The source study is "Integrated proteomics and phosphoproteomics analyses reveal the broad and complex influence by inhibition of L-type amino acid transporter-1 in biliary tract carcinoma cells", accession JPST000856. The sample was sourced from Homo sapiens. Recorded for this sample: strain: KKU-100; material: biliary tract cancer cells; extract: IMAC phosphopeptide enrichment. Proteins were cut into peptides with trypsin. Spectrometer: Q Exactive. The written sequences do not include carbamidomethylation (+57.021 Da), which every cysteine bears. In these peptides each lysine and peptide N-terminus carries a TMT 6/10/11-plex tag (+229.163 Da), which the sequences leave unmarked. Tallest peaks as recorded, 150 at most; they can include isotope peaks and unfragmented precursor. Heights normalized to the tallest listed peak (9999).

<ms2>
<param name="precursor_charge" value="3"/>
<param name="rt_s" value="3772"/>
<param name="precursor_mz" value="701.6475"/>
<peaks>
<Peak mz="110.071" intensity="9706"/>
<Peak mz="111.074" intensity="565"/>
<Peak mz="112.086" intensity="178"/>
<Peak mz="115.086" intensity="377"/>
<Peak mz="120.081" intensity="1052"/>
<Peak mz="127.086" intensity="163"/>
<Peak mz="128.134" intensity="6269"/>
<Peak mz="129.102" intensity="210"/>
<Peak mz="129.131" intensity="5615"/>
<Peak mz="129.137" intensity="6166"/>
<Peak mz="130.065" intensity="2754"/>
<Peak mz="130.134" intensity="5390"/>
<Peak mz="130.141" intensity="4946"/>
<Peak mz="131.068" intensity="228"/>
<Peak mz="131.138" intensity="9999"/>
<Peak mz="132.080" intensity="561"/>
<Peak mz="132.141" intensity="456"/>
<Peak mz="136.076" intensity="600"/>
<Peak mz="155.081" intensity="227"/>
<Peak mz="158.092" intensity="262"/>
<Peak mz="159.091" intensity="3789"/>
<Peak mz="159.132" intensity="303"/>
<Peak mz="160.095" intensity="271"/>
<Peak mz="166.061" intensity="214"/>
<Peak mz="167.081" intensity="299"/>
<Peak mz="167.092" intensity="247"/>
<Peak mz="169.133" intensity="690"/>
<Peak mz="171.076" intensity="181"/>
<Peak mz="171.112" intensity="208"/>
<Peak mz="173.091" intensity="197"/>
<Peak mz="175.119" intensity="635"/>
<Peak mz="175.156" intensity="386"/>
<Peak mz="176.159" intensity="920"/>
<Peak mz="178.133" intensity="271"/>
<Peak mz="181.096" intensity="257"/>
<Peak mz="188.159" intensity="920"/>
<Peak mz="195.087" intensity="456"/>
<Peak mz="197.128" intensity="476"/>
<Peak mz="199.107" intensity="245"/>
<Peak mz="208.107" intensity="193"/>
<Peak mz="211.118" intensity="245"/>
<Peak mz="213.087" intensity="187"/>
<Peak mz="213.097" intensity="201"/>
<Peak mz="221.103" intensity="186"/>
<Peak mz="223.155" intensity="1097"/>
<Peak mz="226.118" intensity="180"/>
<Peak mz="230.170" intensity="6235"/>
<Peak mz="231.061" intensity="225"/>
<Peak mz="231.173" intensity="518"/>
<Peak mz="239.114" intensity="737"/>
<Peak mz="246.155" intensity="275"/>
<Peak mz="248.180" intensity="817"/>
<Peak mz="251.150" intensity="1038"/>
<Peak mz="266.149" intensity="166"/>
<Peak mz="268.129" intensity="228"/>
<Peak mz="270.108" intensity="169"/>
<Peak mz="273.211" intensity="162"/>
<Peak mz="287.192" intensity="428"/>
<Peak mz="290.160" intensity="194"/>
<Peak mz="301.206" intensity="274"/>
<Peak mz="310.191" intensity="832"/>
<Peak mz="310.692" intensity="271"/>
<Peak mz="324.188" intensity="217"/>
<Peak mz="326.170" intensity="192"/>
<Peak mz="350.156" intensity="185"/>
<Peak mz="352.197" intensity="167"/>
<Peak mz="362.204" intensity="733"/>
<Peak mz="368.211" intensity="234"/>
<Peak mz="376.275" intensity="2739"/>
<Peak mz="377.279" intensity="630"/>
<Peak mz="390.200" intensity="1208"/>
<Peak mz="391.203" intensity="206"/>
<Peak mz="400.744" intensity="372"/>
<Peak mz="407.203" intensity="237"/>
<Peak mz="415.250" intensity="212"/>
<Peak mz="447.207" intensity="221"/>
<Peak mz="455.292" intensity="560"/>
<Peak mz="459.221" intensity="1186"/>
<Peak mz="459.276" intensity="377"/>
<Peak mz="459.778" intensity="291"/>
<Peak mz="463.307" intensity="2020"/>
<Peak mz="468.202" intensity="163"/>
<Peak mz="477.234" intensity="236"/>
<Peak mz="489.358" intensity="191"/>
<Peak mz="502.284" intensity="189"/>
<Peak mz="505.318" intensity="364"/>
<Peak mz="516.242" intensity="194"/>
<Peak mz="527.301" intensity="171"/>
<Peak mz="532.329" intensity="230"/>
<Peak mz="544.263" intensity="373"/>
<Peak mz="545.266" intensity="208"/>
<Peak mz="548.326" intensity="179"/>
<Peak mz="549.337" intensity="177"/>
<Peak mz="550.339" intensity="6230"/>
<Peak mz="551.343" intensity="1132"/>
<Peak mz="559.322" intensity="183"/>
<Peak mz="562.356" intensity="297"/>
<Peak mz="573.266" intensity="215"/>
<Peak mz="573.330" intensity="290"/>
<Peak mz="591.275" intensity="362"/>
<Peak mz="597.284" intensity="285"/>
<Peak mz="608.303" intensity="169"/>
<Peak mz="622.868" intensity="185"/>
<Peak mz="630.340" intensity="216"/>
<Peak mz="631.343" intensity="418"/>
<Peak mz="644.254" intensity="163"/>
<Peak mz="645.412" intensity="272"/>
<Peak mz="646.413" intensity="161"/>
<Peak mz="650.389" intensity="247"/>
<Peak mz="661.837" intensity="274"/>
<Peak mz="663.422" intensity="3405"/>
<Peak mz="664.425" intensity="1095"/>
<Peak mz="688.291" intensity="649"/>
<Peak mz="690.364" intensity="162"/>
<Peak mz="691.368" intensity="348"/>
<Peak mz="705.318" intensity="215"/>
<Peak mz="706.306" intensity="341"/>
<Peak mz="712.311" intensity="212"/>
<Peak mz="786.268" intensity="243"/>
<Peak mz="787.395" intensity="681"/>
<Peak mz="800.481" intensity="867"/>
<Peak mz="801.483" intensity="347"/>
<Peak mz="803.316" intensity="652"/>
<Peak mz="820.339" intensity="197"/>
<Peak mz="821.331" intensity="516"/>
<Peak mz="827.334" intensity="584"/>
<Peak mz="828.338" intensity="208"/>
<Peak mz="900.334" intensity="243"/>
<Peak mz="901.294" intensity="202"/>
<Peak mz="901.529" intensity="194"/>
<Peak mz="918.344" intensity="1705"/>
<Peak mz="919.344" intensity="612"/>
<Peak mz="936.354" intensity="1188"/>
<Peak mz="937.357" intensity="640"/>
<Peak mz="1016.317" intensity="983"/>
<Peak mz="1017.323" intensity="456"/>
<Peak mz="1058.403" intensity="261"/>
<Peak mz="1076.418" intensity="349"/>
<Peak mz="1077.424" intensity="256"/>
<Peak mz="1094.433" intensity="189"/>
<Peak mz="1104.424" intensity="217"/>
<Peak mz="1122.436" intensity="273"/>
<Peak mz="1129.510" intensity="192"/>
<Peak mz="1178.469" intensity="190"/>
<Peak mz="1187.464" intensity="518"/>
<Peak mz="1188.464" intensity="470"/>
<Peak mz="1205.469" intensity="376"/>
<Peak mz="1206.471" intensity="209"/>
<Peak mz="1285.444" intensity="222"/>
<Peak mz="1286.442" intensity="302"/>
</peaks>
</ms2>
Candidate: CS[Phospho]GGDDDWTHLSSK
Confidence: almost certain
Theoretical neutral mass: 2101.9182 Da; Matched intensity: 73%; Protein: Sequestosome-1 (SQSTM1, Q13501); Location: 331-344; Taxon: Homo sapiens; Measured neutral mass: 2101.921 Da
Explained peaks: 376.275 is y1, 463.307 is y2, 550.339 is y3, 663.422 is y4, 800.481 is y5, 400.744 is y5++, 901.529 is y6, 390.200 is b1, 786.268 is b5, 901.294 is b6, 1016.317 is b7, 223.155 is y2-H2O++, 532.329 is y3-H2O, 645.412 is y4-H2O, 459.221 is b2-H3PO4, 516.242 is b3-H3PO4, 573.266 is b4-H3PO4, 688.291 is b5-H3PO4, 803.316 is b6-H3PO4, 918.344 is b7-H3PO4, 1104.424 is b8-H3PO4, 1205.469 is b9-H3PO4, 1285.444 is b9-H2O, 362.204 is a1, 211.118 is int. TH-CO, 221.103 is int. TH-H2O, 231.061 is int. DD, 239.114 is int. TH, 251.150 is int. HL, 352.197 is int. THL, 110.071 is immonium H, 159.091 is immonium W, 230.170 is intact tag, 128.134 is reporter, 129.131 is reporter, 129.137 is reporter, 130.134 is reporter, 130.141 is reporter, 131.138 is reporter, 111.074 is immonium H M+1, 132.141 is reporter M+1, 160.095 is immonium W M+1, 231.173 is intact tag M+1, 377.279 is y1 M+1, 391.203 is b1 M+1, 551.343 is y3 M+1, 646.413 is y4-H2O M+1, 664.425 is y4 M+1, 801.483 is y5 M+1, 919.344 is b7-H3PO4 M+1, 1017.323 is b7 M+1, 1206.471 is b9-H3PO4 M+1, 1286.442 is b9-H2O M+1